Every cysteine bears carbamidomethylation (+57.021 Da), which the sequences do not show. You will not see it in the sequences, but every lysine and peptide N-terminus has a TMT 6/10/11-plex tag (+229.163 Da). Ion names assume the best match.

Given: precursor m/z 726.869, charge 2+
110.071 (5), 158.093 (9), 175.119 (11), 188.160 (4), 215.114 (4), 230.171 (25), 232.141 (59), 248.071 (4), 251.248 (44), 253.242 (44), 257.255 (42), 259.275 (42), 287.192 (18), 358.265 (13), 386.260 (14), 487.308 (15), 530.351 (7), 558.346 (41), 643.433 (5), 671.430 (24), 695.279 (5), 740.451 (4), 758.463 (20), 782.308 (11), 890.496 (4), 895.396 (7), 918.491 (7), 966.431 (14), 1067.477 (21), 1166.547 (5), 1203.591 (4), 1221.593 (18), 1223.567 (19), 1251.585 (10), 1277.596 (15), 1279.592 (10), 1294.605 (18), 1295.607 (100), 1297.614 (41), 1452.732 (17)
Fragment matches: 175.119 [y1] | 232.141 [y2] | 695.279 [y6] | 782.308 [y7] | 895.396 [y8] | 966.431 [y9] | 1067.477 [y10] | 1166.547 [y11] | 287.192 [b1] | 386.260 [b2] | 487.308 [b3] | 558.346 [b4] | 671.430 [b5] | 758.463 [b6] | 918.491 [b7] | 1221.593 [b10] | 158.093 [y1-NH3] | 215.114 [y2-NH3] | 740.451 [b6-H2O] | 1203.591 [b10-H2O] | 358.265 [a2] | 530.351 [a4] | 643.433 [a5] | 890.496 [a7] | 1452.732 [prec] | 248.071 [int. SC] | 230.171 [tag ion]
Plausible peptides:
- GVTAISCTSDGR | near certain, 99%
Cleavages seen: 9 of 11 | Observed mass: 1451.723 Da | Stretches of unproven order: T8-D10

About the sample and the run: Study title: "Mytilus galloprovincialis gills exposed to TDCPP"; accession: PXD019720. Sampled organism(s): Mytilus galloprovincialis. Sample conditions: run type: fraction series; material: gills; mixed conditions: control, solvent control (acetone) and TDCPP 10 µg/L at 7 and 28 days; extract: high pH reversed-phase peptide fraction; fraction: fraction 4. The peptides result from digestion with trypsin. Measured on LTQ Orbitrap Elite.